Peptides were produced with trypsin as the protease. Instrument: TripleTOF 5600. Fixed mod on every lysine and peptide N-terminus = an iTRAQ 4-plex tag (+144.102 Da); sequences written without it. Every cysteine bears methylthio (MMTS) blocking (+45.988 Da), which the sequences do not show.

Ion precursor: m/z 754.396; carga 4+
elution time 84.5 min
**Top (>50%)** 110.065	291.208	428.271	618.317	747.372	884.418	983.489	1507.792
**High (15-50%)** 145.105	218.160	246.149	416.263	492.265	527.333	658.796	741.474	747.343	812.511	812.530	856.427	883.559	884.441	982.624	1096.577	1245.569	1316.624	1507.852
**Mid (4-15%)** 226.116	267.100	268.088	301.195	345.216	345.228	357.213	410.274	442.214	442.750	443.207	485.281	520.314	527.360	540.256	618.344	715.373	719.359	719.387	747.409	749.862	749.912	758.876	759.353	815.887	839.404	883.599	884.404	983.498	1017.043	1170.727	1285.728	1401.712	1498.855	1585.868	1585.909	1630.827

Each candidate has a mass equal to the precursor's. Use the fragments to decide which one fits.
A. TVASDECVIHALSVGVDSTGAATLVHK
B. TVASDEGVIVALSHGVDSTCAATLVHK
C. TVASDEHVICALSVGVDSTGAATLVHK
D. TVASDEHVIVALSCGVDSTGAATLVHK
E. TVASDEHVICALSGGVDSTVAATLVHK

E, namely TVASDEHVICALSGGVDSTVAATLVHK. Matched b and y ions by option: 16 for A, 9 for B, 19 for C, 12 for D and 22 for E.

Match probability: 99%
Matched peaks:
ion	m/z
b6	747.372
b7	884.418
y2	428.271
b5	618.317
b8	983.489
y7	883.559
b9	1096.577
b11	1316.624
b10	1245.569
b16-H2O^2+	856.427
y5	741.474
y6	812.511
y8	982.624
y3	527.333
b3	416.263
a1	218.160
b11^2+	658.796
y14	1498.855
b2	345.228
y14^2+	749.912
y11	1285.728
b15^2+	815.887
b4-H2O	485.281
b13-H2O^2+	749.862
b13^2+	758.876
int AATL	357.213
y15	1585.868